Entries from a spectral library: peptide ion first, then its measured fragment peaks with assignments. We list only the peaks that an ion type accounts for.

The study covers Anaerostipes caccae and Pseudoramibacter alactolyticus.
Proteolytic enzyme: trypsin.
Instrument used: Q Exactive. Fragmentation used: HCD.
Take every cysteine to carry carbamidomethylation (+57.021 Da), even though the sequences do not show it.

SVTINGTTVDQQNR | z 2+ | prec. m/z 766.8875
(159.113 : 65) = a2
(175.118 : 18) = y1
(187.108 : 49) = b2
(187.144 : 52) = internal-TI-28
(201.124 : 14) = internal-VT
(215.140 : 15) = internal-TI
(228.133 : 12) = internal-IN
(270.145 : 46) = b3-18
(273.120 : 12) = internal-NGT
(288.156 : 50) = b3
(383.230 : 17) = b4-18
(545.283 : 47) = y4
(660.300 : 51) = y5
(759.368 : 27) = y6
(860.419 : 56) = y7
(944.444 : 12) = y8-17
(961.466 : 27) = y8
(1018.491 : 75) = y9
(1115.488 : 16) = y10-17
(1132.531 : 100) = y10
(1245.603 : 20) = y11
(1346.647 : 17) = y12
Certainty: 99%

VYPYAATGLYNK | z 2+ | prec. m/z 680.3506
(129.102 : 73) = y1-18
(130.086 : 12) = y1-17
(136.076 : 100) = Y immonium
(147.113 : 22) = y1
(233.129 : 35) = internal-YP-28
(235.144 : 29) = a2
(261.123 : 19) = internal-YP
(261.154 : 7) = y2
(263.139 : 8) = b2
(332.160 : 16) = internal-PYA
(424.219 : 7) = y3
(549.287 : 21) = y10^2+
(695.367 : 12) = y6
(766.414 : 16) = y7
(837.446 : 34) = y8
(1000.517 : 21) = y9
(1097.557 : 20) = y10
Certainty: 99%